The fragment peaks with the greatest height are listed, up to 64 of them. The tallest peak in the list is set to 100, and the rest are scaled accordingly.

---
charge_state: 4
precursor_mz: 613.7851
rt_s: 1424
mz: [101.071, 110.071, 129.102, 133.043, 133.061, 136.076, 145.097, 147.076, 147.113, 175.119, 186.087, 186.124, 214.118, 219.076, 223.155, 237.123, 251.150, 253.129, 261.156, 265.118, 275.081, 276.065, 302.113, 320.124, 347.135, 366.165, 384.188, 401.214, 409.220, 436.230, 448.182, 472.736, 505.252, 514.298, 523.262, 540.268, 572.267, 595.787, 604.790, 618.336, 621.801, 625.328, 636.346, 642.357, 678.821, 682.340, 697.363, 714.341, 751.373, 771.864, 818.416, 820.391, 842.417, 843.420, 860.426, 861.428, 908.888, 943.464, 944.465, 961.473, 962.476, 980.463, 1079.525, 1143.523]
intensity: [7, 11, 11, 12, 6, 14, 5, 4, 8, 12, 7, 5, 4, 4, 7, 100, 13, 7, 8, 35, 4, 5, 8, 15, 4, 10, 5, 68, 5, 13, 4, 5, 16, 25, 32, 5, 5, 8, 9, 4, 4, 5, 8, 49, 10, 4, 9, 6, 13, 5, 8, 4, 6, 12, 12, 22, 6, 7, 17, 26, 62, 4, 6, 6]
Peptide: HLGQSLDC[Carbamidomethyl]NANVYM[Oxidation]RPW[Trp->Kynurenin]ENK - leaning; else HLGQSLDC[Carbamidomethyl]NANVYMRP[Oxidation]W[Trp->Kynurenin]ENK - doubtful
Peak assignments, taking the likeliest candidate: 101.071 [immonium Q]; 110.071 [immonium H]; 129.102 [y1-18]; 133.043 [immonium C(cam)]; 136.076 [immonium Y]; 147.113 [y1]; 223.155 [a2]; 251.150 [b2]; 253.129 [b5-18^2]; 261.156 [y2]; 436.230 [b4]; 505.252 [b5-18]; 523.262 [b5]; 540.268 [y8-64^2]; 572.267 [y8^2]; 618.336 [b6-18]; 621.801 [y9^2]; 636.346 [b6]; 678.821 [y10^2]; 682.340 [y11-64^2]; 714.341 [y11^2]; 751.373 [b7]; 908.888 [y14^2]; 980.463 [y7]; 1079.525 [y8-64]; 1143.523 [y8]

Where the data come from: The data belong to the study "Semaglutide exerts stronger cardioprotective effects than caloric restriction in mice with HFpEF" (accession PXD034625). Source organism: Mus musculus. Recorded for this sample: material: blood plasma. Cleavage enzyme: trypsin. Fragmented by HCD.